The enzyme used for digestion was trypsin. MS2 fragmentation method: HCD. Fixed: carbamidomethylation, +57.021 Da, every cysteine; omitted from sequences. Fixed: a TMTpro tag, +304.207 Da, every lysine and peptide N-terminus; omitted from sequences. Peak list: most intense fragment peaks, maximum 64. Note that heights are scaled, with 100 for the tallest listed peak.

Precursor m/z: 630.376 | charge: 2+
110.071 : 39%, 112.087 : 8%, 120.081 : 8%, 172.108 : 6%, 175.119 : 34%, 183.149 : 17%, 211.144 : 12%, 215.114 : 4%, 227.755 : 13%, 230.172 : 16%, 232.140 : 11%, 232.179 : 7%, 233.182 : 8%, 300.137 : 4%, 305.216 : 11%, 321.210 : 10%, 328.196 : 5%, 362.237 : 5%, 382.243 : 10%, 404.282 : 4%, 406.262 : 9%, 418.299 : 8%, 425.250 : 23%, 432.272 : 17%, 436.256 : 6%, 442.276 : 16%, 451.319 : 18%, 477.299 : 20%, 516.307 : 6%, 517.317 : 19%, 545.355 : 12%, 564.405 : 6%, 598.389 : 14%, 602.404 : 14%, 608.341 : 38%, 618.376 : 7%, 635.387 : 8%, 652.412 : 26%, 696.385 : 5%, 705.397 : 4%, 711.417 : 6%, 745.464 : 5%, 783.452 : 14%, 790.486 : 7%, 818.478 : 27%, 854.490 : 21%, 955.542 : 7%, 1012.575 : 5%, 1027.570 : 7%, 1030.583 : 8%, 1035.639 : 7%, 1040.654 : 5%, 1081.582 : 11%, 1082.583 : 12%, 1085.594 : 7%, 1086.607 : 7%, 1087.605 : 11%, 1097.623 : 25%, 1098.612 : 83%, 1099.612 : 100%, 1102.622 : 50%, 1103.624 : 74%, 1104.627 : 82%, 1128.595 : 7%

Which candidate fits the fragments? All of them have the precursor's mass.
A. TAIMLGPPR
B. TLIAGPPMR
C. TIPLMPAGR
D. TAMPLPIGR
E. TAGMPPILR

The answer is D. Matched b and y ions by option: 5 for A, 3 for B, 4 for C, 11 for D and 5 for E.

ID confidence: 99%
Labelled peaks: 175.119 [y1] | 232.140 [y2] | 442.276 [y4] | 652.412 [y6] | 783.452 [y7] | 854.490 [y8] | 406.262 [b1] | 477.299 [b2] | 608.341 [b3] | 705.397 [b4] | 818.478 [b5] | 215.114 [y2-NH3] | 328.196 [y3-NH3] | 425.250 [y4-NH3] | 635.387 [y6-NH3] | 790.486 [a5] | 300.137 [internal-AMP] | 112.087 [immonium R-NH3] | 305.216 [cleaved tag]